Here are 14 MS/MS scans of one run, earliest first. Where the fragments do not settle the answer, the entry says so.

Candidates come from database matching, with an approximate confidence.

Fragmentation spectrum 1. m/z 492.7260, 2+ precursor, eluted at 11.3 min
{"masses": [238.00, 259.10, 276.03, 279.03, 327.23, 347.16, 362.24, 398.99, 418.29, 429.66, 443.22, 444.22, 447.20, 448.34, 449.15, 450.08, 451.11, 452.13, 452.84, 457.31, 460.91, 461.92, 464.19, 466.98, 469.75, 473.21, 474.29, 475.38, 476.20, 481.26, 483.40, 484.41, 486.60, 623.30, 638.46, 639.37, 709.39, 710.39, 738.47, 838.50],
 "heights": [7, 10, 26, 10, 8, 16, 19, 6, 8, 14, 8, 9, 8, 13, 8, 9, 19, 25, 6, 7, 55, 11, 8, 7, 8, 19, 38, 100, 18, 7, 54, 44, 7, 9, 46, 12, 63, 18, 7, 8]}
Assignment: M[Oxidation]QAFESQK
Certainty: 0.90
Fragment matches:
362.24	y3
638.46	y5
709.39	y6
276.03	b2
347.16	b3
623.30	b5
838.50	b7
474.29	y4-NH3
259.10	b2-NH3
483.40	precursor-H2O(2+)
639.37	y5 iso1

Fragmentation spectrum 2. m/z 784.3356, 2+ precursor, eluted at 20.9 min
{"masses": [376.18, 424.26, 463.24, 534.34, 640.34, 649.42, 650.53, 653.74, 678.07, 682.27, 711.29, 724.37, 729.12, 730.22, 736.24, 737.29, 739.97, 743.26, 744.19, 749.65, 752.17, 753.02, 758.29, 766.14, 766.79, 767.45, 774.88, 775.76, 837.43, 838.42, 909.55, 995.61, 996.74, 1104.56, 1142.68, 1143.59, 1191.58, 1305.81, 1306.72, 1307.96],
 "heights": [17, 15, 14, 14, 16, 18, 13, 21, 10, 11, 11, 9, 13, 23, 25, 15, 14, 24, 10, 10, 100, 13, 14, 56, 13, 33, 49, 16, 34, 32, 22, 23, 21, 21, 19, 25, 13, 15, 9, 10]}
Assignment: no confident match

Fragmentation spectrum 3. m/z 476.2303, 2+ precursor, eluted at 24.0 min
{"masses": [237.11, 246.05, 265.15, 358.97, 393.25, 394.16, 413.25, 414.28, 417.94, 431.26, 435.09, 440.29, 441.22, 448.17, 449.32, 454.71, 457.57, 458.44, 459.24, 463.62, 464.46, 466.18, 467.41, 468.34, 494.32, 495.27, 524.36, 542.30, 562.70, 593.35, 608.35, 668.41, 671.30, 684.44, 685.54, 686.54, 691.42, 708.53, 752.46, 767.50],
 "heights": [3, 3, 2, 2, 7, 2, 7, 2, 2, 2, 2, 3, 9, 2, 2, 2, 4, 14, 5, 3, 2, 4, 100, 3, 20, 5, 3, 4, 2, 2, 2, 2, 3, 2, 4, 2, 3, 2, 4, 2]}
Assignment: QDDVTFAR
Certainty: 0.99
Fragment matches:
246.05	y2
393.25	y3
494.32	y4
708.53	y6
458.44	b4
691.42	y6-NH3
440.29	b4-H2O
441.22	b4-NH3
542.30	b5-NH3
467.41	precursor-H2O(2+)
394.16	y3 iso1
459.24	b4 iso1
495.27	y4 iso1

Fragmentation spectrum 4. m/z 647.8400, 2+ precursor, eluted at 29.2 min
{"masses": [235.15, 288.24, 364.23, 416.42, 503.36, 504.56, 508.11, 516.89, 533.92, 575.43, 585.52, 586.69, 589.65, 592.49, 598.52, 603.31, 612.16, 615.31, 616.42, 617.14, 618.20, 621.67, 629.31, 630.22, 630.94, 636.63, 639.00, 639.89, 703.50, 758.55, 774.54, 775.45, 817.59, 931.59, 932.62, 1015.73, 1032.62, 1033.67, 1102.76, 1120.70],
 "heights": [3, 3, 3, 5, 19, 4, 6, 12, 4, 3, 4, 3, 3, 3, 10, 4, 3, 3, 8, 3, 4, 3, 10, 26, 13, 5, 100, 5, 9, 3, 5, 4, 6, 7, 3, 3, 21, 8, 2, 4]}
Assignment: VYTNNSISGAIR
Certainty: 0.99
Fragment matches:
288.24	y2
416.42	y4
503.36	y5
616.42	y6
703.50	y7
817.59	y8
931.59	y9
1032.62	y10
516.89	y10(2+)
364.23	b3
592.49	b5
1120.70	b11
575.43	b5-NH3
774.54	b7-H2O
1102.76	b11-H2O
235.15	a2
598.52	y11(2+) or y6-H2O
639.00	precursor-H2O(2+)
932.62	y9 iso1
1033.67	y10 iso1

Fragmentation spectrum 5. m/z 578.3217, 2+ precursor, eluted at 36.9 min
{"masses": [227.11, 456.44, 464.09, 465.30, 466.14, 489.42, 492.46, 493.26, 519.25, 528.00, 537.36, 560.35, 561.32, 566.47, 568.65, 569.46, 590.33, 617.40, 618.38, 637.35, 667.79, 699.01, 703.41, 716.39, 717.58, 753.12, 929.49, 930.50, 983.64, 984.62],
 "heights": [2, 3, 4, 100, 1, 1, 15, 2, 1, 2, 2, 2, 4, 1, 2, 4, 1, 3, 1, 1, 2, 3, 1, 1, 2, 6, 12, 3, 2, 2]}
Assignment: LIPEIAENTR
Certainty: 0.90
Fragment matches:
929.49	y8
465.30	y8(2+)
456.44	y8-H2O(2+)
569.46	precursor-H2O(2+)
930.50	y8 iso1

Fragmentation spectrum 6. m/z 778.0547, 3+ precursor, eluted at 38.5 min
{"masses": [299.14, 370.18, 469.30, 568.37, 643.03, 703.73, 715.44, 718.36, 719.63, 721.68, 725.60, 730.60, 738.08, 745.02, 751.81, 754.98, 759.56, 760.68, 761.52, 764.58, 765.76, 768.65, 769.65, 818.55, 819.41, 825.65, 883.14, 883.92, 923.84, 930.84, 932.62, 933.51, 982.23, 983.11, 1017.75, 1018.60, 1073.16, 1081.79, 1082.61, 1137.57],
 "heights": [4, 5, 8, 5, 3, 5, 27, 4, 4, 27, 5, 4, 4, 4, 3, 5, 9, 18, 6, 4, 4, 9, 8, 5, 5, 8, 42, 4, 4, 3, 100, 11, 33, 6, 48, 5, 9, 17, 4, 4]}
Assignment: AVQAVVDEDGSVDTDNITVEKK
Certainty: 0.90
Fragment matches:
703.73	y13(2+)
760.68	y14(2+)
825.65	y15(2+)
883.14	y16(2+)
932.62	y17(2+)
982.23	y18(2+)
1017.75	y19(2+)
1081.79	y20(2+)
721.68	y20(3+)
299.14	b3
370.18	b4
469.30	b5
568.37	b6
715.44	y20-H2O(3+)

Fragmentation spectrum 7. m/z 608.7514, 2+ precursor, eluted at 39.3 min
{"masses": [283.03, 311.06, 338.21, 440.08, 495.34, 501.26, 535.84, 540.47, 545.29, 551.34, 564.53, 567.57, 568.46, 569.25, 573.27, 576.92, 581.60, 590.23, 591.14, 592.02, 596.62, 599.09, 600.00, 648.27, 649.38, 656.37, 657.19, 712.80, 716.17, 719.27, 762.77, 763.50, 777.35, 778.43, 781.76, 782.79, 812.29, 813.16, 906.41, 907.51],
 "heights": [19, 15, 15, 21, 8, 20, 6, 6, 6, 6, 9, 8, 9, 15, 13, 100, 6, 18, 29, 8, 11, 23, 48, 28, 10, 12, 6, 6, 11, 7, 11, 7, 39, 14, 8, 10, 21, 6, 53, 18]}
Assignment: M[Oxidation]YEEFYYR
Certainty: 0.99
Fragment matches:
338.21	y2
501.26	y3
648.27	y4
777.35	y5
906.41	y6
311.06	b2
440.08	b3
569.25	b4
716.17	b5
283.03	a2
600.00	precursor-H2O(2+)
649.38	y4 iso1
778.43	y5 iso1
907.51	y6 iso1

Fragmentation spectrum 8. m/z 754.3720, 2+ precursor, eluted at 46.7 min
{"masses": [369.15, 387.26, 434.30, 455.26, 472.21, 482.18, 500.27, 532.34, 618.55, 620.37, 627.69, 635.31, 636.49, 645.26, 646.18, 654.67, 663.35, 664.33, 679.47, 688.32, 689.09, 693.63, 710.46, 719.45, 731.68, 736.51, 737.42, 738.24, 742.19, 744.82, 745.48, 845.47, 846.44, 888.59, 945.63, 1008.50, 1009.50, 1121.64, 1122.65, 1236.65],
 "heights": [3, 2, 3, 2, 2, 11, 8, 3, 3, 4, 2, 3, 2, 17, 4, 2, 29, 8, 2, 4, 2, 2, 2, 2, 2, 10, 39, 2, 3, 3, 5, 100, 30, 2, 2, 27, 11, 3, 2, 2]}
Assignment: SLADLYPQADSATR
Certainty: 0.99
Fragment matches:
434.30	y4
620.37	y6
845.47	y8
1008.50	y9
1121.64	y10
1236.65	y11
387.26	b4
500.27	b5
663.35	b6
888.59	b8
532.34	y5-NH3
369.15	b4-H2O
482.18	b5-H2O
635.31	a6
645.26	b6-H2O or y12-H2O(2+)
745.48	precursor-H2O(2+)
664.33	b6 iso1
846.44	y8 iso1
1009.50	y9 iso1
1122.65	y10 iso1

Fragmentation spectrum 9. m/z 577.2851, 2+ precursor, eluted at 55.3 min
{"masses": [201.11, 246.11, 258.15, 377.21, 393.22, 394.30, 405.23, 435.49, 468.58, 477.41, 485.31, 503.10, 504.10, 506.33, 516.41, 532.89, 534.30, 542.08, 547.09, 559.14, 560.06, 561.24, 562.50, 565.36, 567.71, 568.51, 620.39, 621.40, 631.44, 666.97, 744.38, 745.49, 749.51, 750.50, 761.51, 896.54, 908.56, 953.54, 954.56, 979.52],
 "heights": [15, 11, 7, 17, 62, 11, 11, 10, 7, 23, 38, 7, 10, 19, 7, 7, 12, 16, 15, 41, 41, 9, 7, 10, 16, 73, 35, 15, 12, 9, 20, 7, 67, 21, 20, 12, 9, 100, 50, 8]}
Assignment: AEGFENIFAR
Certainty: 0.99
Fragment matches:
246.11	y2
393.22	y3
506.33	y4
620.39	y5
749.51	y6
896.54	y7
953.54	y8
477.41	y8(2+)
542.08	y9(2+)
201.11	b2
258.15	b3
405.23	b4
534.30	b5
761.51	b7
908.56	b8
979.52	b9
532.89	y9-H2O(2+)
516.41	b5-H2O
744.38	b7-NH3
377.21	a4
568.51	precursor-H2O(2+)
394.30	y3 iso1
621.40	y5 iso1
745.49	b7-NH3 iso1
750.50	y6 iso1
954.56	y8 iso1

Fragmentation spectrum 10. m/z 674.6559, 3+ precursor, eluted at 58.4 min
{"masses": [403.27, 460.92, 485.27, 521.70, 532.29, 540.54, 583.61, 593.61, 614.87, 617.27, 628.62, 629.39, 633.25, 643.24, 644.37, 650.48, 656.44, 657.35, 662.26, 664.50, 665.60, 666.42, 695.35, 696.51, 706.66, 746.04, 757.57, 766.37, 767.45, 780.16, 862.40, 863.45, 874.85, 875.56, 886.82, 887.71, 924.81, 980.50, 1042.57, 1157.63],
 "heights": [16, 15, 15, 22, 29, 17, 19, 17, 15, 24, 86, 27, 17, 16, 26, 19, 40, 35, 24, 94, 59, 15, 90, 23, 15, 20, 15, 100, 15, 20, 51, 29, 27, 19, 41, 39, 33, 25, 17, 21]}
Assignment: NWNTQIEGVDVAYEEVR
Certainty: 0.99
Fragment matches:
403.27	y3
532.29	y4
695.35	y5
766.37	y6
980.50	y8
540.54	y9(2+)
633.25	y11(2+)
644.37	b5
1042.57	b9
521.70	b9(2+)
1157.63	b10
628.62	b11(2+)
664.50	b12(2+)
746.04	b13(2+)
874.85	b15(2+)
924.81	b16(2+)
696.51	y5 iso1
767.45	y6 iso1

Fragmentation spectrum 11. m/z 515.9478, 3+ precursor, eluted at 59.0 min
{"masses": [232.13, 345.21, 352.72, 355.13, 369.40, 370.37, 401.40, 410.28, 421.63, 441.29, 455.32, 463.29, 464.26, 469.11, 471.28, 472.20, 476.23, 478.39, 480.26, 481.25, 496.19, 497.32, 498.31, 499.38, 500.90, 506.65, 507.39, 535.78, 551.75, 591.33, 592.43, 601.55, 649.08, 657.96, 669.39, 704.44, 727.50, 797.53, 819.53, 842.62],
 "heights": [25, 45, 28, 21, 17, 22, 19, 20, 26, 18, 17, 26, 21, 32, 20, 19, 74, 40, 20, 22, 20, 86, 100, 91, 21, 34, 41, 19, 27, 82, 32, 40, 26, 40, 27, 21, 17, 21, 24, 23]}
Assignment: GIKLESVDLDMLGR
Certainty: 0.90
Fragment matches:
232.13	y2
345.21	y3
476.23	y4
591.33	y5
704.44	y6
352.72	y6(2+)
819.53	y7
410.28	y7(2+)
497.32	y13(3+)
727.50	b7
842.62	b8
421.63	b8(2+)
478.39	b9(2+)
535.78	b10(2+)
601.55	b11(2+)
657.96	b12(2+)
649.08	b12-H2O(2+)
592.43	y5 iso1

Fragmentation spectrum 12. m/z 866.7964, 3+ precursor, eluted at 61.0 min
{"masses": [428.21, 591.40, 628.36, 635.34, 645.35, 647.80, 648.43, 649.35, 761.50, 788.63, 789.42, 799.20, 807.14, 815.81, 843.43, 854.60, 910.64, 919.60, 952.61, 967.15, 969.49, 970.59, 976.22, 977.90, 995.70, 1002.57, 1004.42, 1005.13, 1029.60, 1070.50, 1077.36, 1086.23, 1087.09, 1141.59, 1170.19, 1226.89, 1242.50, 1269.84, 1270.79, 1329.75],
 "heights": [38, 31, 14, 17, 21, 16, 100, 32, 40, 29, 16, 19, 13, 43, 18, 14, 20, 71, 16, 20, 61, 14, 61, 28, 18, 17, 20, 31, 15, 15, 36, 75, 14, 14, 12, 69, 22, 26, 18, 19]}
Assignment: ITDNSNPQVTATSPAVQILGYPAIK
Certainty: 0.90
Fragment matches:
428.21	y4
591.40	y5
648.43	y6
761.50	y7
1002.57	y9
1269.84	y12
635.34	y12(2+)
815.81	y16(2+)
977.90	y19(2+)
645.35	b6
969.49	b9
1070.50	b10
1141.59	b11
1329.75	b13
799.20	b16(2+)
919.60	b18(2+)
976.22	b19(2+)
1004.42	b20(2+)
1086.23	b21(2+)
1170.19	b23(2+)
1226.89	b24(2+)
628.36	b6-NH3
910.64	b18-H2O(2+)
967.15	b19-H2O(2+)
995.70	b20-H2O(2+)
649.35	y6 iso1
970.59	b9 iso1
1270.79	y12 iso1

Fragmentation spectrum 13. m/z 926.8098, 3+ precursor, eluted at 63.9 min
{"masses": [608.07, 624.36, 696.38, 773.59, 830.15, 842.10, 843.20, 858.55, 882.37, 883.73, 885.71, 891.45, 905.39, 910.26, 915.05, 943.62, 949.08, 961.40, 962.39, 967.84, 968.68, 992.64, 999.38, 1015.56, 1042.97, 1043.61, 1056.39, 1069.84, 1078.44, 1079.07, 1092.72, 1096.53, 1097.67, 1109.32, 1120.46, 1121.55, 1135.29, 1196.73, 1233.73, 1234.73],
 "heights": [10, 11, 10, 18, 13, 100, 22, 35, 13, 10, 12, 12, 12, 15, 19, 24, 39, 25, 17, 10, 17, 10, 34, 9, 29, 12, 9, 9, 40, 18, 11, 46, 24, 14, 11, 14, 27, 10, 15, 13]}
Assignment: EAFYIASTGRPGPVVIDFPSDVQNAK
Certainty: 0.90
Fragment matches:
858.55	y8
1120.46	y10
1233.73	y11
842.10	y16(2+)
999.38	y19(2+)
1042.97	y20(2+)
1078.44	y21(2+)
624.36	b5
1096.53	b10
773.59	b15(2+)
830.15	b16(2+)
961.40	b18(2+)
1097.67	b10 iso1
1234.73	y11 iso1

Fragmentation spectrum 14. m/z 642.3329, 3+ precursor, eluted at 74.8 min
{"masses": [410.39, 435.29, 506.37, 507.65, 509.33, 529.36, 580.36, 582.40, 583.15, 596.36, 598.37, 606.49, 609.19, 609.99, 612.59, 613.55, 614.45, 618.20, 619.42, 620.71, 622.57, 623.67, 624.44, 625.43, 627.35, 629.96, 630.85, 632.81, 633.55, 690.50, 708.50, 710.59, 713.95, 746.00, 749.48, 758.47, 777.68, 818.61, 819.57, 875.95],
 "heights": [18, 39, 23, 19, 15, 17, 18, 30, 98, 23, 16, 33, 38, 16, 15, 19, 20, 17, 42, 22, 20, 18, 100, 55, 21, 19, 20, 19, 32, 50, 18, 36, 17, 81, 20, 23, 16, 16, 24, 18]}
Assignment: M[Oxidation]YVPGNLEDSIALAFIR
Certainty: 0.90
Fragment matches:
435.29	y3
506.37	y4
619.42	y5
690.50	y6
624.44	y11(2+)
758.47	y14(2+)
710.59	b13(2+)
746.00	b14(2+)
819.57	b15(2+)
875.95	b16(2+)
509.33	b9-H2O(2+)

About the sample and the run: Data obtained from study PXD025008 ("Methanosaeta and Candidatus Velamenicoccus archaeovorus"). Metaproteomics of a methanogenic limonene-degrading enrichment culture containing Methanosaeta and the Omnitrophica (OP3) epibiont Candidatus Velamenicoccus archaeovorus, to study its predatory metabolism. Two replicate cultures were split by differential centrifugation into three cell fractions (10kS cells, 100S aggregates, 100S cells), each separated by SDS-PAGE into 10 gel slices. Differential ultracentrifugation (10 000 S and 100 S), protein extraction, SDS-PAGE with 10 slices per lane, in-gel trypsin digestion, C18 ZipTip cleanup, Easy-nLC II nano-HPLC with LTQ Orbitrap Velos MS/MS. The sample: run type: fraction series; organism: Methanosaeta and Candidatus Velamenicoccus archaeovorus (enrichment culture); material: cells; medium: methanogenic medium with limonene as carbon source; fraction: gel slice 01. The protease used was trypsin. Fragmentation by CID; spectra measured on LTQ Orbitrap Velos. Low-resolution MS/MS; allow 0.5 m/z on fragment masses.